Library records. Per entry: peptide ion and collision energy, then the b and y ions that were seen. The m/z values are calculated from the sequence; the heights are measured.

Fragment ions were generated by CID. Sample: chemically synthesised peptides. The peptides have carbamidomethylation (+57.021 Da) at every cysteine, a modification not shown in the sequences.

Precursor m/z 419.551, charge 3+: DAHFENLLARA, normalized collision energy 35
159.100 1 y3++
187.071 2 b2
215.642 18 y4++
236.103 1 b4++
246.156 3 y2
272.184 7 y5++
300.624 2 b5++
317.193 97 y3
324.130 1 b3
329.206 4 y6++
357.646 9 b6++
393.727 3 y7++
414.188 1 b7++
430.277 100 y4
467.261 1 y8++
470.730 33 b8++
471.199 23 b4
506.248 4 b9++
535.791 2 y9++
543.361 5 y5
571.309 1 y10++
584.299 5 b10++
600.241 8 b5
657.404 1 y6
714.284 18 b6
786.447 1 y7
827.368 25 b7
933.515 1 y8
940.452 1 b8

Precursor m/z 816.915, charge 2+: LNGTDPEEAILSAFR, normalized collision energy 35
322.187 7 y2
393.224 15 y3
453.756 3 y8++
480.257 20 y4
501.230 32 b5
593.341 33 y5
703.352 25 y13++
706.425 18 y6
727.326 4 b7
777.462 75 y7
856.368 14 b8
906.504 11 y8
927.405 2 b9
1035.547 3 y9
1040.490 14 b10
1132.600 100 y10
1153.573 14 b11
1240.606 11 b12
1247.627 23 y11
1311.643 2 b13
1348.674 7 y12
1405.696 12 y13
1458.711 5 b14

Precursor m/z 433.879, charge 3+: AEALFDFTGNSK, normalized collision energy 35
147.113 1 y1
201.087 100 b2
203.108 1 y4++
234.145 3 y2
253.632 2 y5++
272.124 19 b3
327.166 3 y6++
348.188 1 y3
384.680 2 y7++
385.208 13 b4
405.209 11 y4
458.214 2 y8++
506.257 70 y5
514.756 2 y9++
532.277 14 b5
550.275 26 y10++
614.796 1 y11++
647.304 7 b6
653.325 1 y6
768.352 1 y7
794.372 2 b7
915.421 1 y8

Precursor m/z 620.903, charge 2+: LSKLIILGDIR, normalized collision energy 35
175.119 2 y1
201.123 2 b2
278.197 1 b5++
287.171 1 y5++
288.203 91 y2
329.218 13 b3
391.281 1 b7++
400.255 1 y7++
403.230 7 y3
419.792 1 b8++
442.302 43 b4
460.251 55 y4
477.305 3 b9++
520.845 33 y9++
533.847 2 b10++
555.386 43 b5
564.361 14 y10++
573.336 43 y5
668.471 30 b6
686.420 72 y6
781.555 52 b7
799.504 100 y7
838.576 7 b8
912.588 54 y8
953.603 92 b9
1040.683 6 y9
1066.687 7 b10
1127.715 1 y10

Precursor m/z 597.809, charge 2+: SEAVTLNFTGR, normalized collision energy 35
175.119 1 y1
217.082 14 b2
232.140 11 y2
288.119 29 b3
333.188 12 y3
354.195 1 y6++
387.187 29 b4
404.719 1 y7++
454.253 1 y8++
480.257 19 y4
488.235 11 b5
489.772 14 y9++
554.293 1 y10++
594.299 10 y5
601.319 1 b6
707.383 27 y6
715.362 7 b7
808.431 100 y7
862.430 6 b8
907.500 20 y8
963.478 13 b9
978.537 23 y9
1020.500 2 b10

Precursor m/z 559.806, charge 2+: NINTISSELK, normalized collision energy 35
228.134 19 b2
260.197 3 y2
282.155 1 y5++
338.697 1 y6++
342.177 2 b3
389.221 2 y7++
389.239 2 y3
443.225 7 b4
446.243 3 y8++
476.271 7 y4
502.785 4 y9++
563.304 1 y5
643.341 3 b6
676.388 13 y6
730.373 1 b7
777.435 15 y7
859.416 1 b8
891.478 100 y8
972.500 4 b9
1004.562 1 y9

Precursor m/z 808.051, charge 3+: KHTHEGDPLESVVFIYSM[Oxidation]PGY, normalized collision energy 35
239.103 1 y2
266.161 1 b2
317.159 1 b5++
336.155 18 y3
367.209 1 b3
403.183 1 b7++
483.191 1 y4
504.268 1 b4
508.251 1 b9++
570.223 1 y5
572.773 3 b10++
616.289 2 b11++
633.310 1 b5
665.823 9 b12++
690.332 3 b6
715.357 18 b13++
733.286 5 y6
788.891 10 b14++
845.433 20 b15++
846.370 7 y7
902.411 1 b8
926.965 12 b16++
970.481 6 b17++
993.439 5 y8
1015.496 1 b9
1028.472 1 y18++
1043.999 100 b18++
1078.996 1 y19++
1092.507 3 y9
1092.525 3 b19++
1121.036 11 b20++
1144.538 1 b10
1147.525 1 y20++
1191.575 1 y10
1231.570 1 b11
1278.608 1 y11
1330.639 1 b12
1407.650 1 y12
1429.707 1 b13
1576.775 1 b14
1617.787 1 y14
1689.859 1 b15

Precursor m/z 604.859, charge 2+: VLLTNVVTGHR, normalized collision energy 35
175.119 2 y1
213.160 15 b2
285.161 1 y5++
312.178 5 y2
326.244 6 b3
369.199 24 y3
391.717 4 y7++
427.292 6 b4
442.241 22 y8++
470.247 47 y4
498.783 100 y9++
517.803 1 b10++
541.334 7 b5
555.325 25 y10++
569.315 80 y5
640.403 17 b6
668.384 28 y6
739.471 7 b7
782.427 44 y7
840.519 4 b8
883.474 56 y8
897.540 5 b9
996.559 36 y9
1034.599 10 b10
1109.643 1 y10

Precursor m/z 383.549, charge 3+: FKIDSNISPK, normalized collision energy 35
122.586 1 y2++
147.113 4 y1
166.102 1 y3++
195.131 1 b3++
222.644 6 y4++
244.166 19 y2
252.644 6 b4++
276.171 8 b2
279.666 4 y5++
296.160 5 b5++
323.182 4 y6++
331.198 100 y3
353.182 20 b6++
389.255 1 b3
409.724 18 b7++
437.237 12 y8++
444.282 49 y4
453.240 4 b8++
501.285 11 y9++
501.766 11 b9++
504.282 5 b4
558.325 5 y5
591.314 6 b5
645.357 2 y6
705.357 25 b6
760.384 1 y7
818.441 1 b7
873.468 1 y8
905.473 1 b8

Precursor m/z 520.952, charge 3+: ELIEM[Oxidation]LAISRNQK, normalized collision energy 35
195.111 1 y3++
243.134 3 b2
273.161 1 y4++
275.171 1 y2
316.677 5 y5++
356.218 1 b3
373.219 13 y6++
389.214 1 y3
408.738 9 y7++
465.280 12 y8++
485.261 1 b4
538.798 14 y9++
603.319 100 y10++
632.296 1 b5
632.347 1 y5
643.842 1 b11++
659.861 19 y11++
707.872 1 b12++
716.403 1 y12++
745.380 1 b6
745.432 1 y6
816.417 1 b7
816.469 1 y7

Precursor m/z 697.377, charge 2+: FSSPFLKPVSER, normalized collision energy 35
235.108 1 b2
304.162 3 y2
322.140 1 b3
358.208 5 y6++
391.194 3 y3
404.224 1 b7++
414.751 1 y7++
419.193 1 b4
452.750 1 b8++
488.285 5 y8++
490.262 1 y4
502.284 2 b9++
536.811 100 y9++
545.800 1 b10++
566.261 4 b5
580.327 49 y10++
587.315 80 y5
610.322 1 b11++
623.843 15 y11++
679.345 26 b6
715.410 35 y6
807.440 5 b7
828.494 21 y7
904.493 1 b8
975.562 7 y8
1003.561 2 b9
1072.615 19 y9
1090.593 1 b10
1159.647 4 y10
1219.636 6 b11
1246.679 2 y11

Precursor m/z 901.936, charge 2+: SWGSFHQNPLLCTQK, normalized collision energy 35
274.119 2 b2
275.171 2 y2
331.140 3 b3
376.219 14 y3
415.683 1 b7++
418.172 2 b4
430.239 1 y7++
487.260 1 y8++
521.230 2 b9++
536.250 57 y4
551.290 2 y9++
565.241 3 b5
577.773 2 b10++
619.819 29 y10++
634.315 5 b11++
649.334 35 y5
693.353 18 y11++
702.299 30 b6
714.330 7 b12++
736.869 24 y12++
762.418 6 y6
764.854 4 b13++
765.380 98 y13++
828.883 11 b14++
830.358 49 b7
858.420 13 y14++
859.471 100 y7
944.401 56 b8
973.514 72 y8
1041.454 4 b9
1101.572 47 y9
1154.538 34 b10
1238.631 56 y10
1267.622 75 b11
1385.699 8 y11
1427.652 18 b12
1472.731 3 y12
1528.700 6 b13
1529.753 11 y13
1656.759 5 b14

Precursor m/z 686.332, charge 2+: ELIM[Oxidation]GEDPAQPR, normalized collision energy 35
243.134 5 b2
272.172 94 y2
342.177 1 y6++
356.218 5 b3
400.230 18 y3
435.209 1 y8++
471.267 3 y4
503.253 6 b4
508.727 24 y9++
560.275 3 b5
565.269 68 y10++
568.320 100 y5
621.811 3 y11++
683.347 1 y6
804.344 26 b7
812.390 8 y7
869.411 50 y8
901.397 1 b8
972.434 10 b9
1016.447 32 y9
1100.493 71 b10
1129.531 3 y10
1197.546 1 b11
1242.615 1 y11

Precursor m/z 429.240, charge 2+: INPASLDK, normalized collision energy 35
147.113 1 y1
228.134 38 b2
262.140 1 y2
315.676 8 y6++
325.187 1 b3
372.698 2 y7++
375.224 1 y3
396.224 1 b4
462.256 1 y4
483.256 1 b5
533.293 1 y5
630.346 100 y6
711.367 1 b7
744.389 2 y7